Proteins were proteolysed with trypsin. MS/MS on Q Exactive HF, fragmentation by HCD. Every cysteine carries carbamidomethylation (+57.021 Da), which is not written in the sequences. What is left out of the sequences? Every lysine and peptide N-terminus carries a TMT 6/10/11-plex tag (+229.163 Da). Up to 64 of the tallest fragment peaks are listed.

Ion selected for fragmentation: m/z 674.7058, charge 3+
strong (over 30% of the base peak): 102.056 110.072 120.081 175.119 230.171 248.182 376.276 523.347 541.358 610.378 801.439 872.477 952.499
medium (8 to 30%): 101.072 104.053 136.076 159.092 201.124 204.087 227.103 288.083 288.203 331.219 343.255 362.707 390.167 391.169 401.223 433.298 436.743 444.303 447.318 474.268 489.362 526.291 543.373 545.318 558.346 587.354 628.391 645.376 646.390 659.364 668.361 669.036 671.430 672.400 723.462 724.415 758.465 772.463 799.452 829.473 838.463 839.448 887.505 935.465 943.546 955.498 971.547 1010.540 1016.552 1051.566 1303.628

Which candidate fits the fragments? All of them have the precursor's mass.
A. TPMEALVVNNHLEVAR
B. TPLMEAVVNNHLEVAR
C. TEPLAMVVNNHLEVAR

Best fit: B

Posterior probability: 0.99
Peak assignments: Imm-E 102.056; Imm-M 104.053; Imm-H 110.072; y1 175.119; whole tag 230.171; b1 331.219; y6^2 362.707; y4 474.268; b3-H2O 523.347; y9^2 526.291; b3 541.358; y5 587.354; precursor-NH3^3 669.036; b4 672.400; y6 724.415; b5 801.439; y7 838.463; b13^2 839.448; b6 872.477; y8-NH3 935.465; a7 943.546; y8 952.499; b7 971.547; y9 1051.566